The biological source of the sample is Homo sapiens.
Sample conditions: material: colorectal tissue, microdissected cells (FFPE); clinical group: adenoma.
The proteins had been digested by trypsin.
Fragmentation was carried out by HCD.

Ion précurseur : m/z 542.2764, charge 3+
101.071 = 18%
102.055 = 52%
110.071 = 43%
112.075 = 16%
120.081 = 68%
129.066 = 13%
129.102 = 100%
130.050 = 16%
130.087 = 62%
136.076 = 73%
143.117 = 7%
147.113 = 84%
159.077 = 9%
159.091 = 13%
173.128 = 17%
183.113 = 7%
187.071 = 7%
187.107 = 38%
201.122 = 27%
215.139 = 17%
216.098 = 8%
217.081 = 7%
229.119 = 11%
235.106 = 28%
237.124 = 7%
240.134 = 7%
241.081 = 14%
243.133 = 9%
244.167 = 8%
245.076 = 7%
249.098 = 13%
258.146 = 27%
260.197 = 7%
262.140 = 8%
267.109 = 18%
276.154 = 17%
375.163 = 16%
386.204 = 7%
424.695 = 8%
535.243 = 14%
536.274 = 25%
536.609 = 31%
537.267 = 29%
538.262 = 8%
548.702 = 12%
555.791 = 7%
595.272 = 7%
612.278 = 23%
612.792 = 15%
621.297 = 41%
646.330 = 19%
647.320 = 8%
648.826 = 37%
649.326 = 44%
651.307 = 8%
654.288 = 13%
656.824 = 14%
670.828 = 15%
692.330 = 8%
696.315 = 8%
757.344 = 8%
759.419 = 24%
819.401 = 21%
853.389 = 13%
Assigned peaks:
mz,ion
147.113,y1
646.330,y5
759.419,y6
555.791,y9++
648.826,y11++
216.098,b2
386.204,b4
129.102,y1-H2O
130.087,y1-NH3
258.146,y2-NH3
375.163,b7-H2O++
424.695,b8-H2O++
101.071,a1
536.274,p-H2O+++
536.609,p-NH3+++
102.055,Imm-E
110.071,Imm-H
649.326,y11++ M+1
Proposed peptides:
* QSLGEDHVILEEQK	very strong, 99%
Elemental formula: C69H113N19O26
Calculated mass: 1623.8104 Da
Precursor mass error: -1.9 ppm
Backbone bonds with an ion: 7 of 13
Measured neutral mass: 1623.807 Da
Residues whose order the peaks leave open: Q1-S2, D6-V8, L10-Q13